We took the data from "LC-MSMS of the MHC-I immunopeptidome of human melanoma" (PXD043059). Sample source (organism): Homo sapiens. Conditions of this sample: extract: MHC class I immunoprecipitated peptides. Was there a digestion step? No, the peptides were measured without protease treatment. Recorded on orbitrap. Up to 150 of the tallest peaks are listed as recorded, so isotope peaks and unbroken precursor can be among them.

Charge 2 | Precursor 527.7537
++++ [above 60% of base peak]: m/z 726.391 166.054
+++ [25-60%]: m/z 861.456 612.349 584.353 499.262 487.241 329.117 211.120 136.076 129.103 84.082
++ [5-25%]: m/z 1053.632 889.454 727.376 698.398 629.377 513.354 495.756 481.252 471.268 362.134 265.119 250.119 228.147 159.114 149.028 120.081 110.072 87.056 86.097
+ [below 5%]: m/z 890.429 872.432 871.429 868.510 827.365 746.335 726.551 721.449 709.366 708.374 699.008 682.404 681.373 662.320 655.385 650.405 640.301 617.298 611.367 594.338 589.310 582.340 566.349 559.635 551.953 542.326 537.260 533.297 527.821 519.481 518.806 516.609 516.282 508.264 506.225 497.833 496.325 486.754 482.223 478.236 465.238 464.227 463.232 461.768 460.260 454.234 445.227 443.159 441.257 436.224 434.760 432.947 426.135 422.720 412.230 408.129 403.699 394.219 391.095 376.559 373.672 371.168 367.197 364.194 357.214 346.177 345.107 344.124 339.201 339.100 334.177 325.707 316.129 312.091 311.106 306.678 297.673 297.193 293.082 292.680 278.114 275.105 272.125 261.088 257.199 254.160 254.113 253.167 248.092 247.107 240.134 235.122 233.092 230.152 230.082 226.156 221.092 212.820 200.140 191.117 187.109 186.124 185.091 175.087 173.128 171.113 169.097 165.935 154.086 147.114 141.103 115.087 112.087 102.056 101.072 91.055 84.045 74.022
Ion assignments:
| m/z | ion |
|---|---|
| 166.054 | y1 +M[Oxidation] |
| 329.117 | y2 +Y |
| 443.159 | y3 +N |
| 827.365 | y7 |
| 228.147 | b2 +AR |
| 412.230 | b4 +PS |
| 499.262 | b5 +S |
| 612.349 | b6 +I |
| 306.678 | b6++ |
| 726.391 | b7 +N |
| 889.454 | b8 +Y |
| 445.227 | b8++ |
| 102.056 | y1-CH4SO |
| 265.119 | y2-CH4SO |
| 311.106 | y2-H2O |
| 426.135 | y3-NH3 |
| 211.120 | b2-NH3 |
| 394.219 | b4-H2O |
| 481.252 | b5-H2O |
| 594.338 | b6-H2O |
| 297.673 | b6-H2O++ |
| 708.374 | b7-H2O |
| 709.366 | b7-NH3 |
| 436.224 | b8-H2O++ |
| 471.268 | a5 |
| 584.353 | a6 |
| 698.398 | a7 |
| 861.456 | a8 |
| 495.756 | p-CH4SO++ |
| 185.091 | int(PS) |
| 250.119 | int(NY-CO) |
| 254.113 | int(PSS-H2O) |
| 254.160 | int(RP) |
| 272.125 | int(PSS) |
| 278.114 | int(NY) |
| 662.320 | int(PSSINY) |
| 86.097 | imm L/I |
| 87.056 | imm N |
| 112.087 | imm R-NH3 |
| 136.076 | imm Y |
Top candidate: ARPSSINYM[Oxidation]
ID confidence: 0.99
Formula: C44H71N13O15S
Calculated monoisotopic mass: 1053.4913 Da
Precursor error: +1.4 ppm
Intensity explained: 62%
Backbone bonds with an ion: 6 of 8
Taxon: Homo sapiens
Measured neutral mass: 1053.493 Da
Order taken from the database: A1-R2, P3-S4